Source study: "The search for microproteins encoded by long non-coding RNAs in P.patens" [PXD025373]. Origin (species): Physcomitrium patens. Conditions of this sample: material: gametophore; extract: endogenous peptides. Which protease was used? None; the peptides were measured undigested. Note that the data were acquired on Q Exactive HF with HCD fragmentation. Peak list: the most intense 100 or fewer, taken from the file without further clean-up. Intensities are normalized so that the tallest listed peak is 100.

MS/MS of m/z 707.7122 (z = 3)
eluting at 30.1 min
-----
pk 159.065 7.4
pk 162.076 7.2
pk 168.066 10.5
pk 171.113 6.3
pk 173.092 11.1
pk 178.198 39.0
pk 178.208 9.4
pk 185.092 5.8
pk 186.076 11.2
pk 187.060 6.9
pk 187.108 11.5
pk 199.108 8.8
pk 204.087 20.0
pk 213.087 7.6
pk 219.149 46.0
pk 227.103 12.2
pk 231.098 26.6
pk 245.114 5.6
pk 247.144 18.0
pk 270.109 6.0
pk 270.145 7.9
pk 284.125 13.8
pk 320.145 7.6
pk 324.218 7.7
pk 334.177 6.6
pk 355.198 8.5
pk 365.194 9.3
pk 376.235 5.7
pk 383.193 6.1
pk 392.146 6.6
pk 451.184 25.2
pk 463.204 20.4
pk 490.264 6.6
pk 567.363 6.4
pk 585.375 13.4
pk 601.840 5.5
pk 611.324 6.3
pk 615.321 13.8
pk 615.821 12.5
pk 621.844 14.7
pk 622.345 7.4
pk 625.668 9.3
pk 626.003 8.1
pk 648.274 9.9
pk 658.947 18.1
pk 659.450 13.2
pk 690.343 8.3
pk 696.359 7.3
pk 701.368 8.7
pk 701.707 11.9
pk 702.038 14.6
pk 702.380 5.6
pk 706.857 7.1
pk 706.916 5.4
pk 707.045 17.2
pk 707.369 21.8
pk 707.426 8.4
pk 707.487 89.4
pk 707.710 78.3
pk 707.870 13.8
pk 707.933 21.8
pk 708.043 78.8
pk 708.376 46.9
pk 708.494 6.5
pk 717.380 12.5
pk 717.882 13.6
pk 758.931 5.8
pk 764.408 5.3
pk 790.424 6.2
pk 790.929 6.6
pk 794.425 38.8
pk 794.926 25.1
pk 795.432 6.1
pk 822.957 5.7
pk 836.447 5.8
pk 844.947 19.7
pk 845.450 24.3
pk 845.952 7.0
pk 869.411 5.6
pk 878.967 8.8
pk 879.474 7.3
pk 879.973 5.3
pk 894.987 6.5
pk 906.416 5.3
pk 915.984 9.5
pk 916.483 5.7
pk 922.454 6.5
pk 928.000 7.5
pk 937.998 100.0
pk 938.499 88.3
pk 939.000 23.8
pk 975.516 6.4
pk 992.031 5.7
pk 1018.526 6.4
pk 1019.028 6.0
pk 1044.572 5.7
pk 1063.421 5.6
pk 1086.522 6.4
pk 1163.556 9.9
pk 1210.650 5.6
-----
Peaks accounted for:
mz,ion
187.108,y3^2
690.343,y6
906.416,y8
1163.556,y11
794.425,y15^2
844.947,y16^2
937.998,y18^2
625.668,y18^3
247.144,b2
334.177,b3
355.198,y3-H2O
701.368,y13-H2O^2
836.447,y16-NH3^2
219.149,a2
707.710,precursor^3
270.145,int(TPA)
626.003,y18^3 13C
708.043,precursor^3 13C
708.376,precursor^3 13C2
794.926,y15^2 13C
795.432,y15^2 13C2
845.450,y16^2 13C
845.952,y16^2 13C2
938.499,y18^2 13C
939.000,y18^2 13C2
Best hit: FVSVTPAKKGSISEYGPPEK
Estimated confidence: 0.99
Monoisotopic mass: 2120.1154 Da; Intensity explained: 45%; Backbone bonds with an ion: 8 of 19; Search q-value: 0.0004; Protein match: 23 kDa subunit of oxygen evolving system of photosystem II (LOC112288622, A0A2K1JUF3); Organism: Physcomitrium patens